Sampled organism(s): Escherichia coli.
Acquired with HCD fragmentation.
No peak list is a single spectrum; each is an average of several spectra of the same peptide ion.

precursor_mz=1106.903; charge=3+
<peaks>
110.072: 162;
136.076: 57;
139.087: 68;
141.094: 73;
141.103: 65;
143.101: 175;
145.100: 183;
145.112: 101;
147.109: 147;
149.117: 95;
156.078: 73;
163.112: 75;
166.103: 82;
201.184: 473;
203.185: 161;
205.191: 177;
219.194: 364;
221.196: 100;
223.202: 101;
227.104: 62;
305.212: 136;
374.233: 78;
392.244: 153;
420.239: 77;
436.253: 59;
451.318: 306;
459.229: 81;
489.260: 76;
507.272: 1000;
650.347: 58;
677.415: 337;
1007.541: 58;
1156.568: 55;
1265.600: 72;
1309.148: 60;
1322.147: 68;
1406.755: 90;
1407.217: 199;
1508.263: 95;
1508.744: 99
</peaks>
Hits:
  [iTRAQ8plex]-SDPYAFEAQMRPETASLIC[Carbamidomethyl]GLPEK[iTRAQ8plex], 0.60
Fragment ions: 507.27 b2, 677.42 y3, 451.32 y1, 392.24 b1, 305.21 cleaved tag, 489.26 b2-H2O, 1007.54 y6, 136.08 immonium Y, 1156.57 b18(2+)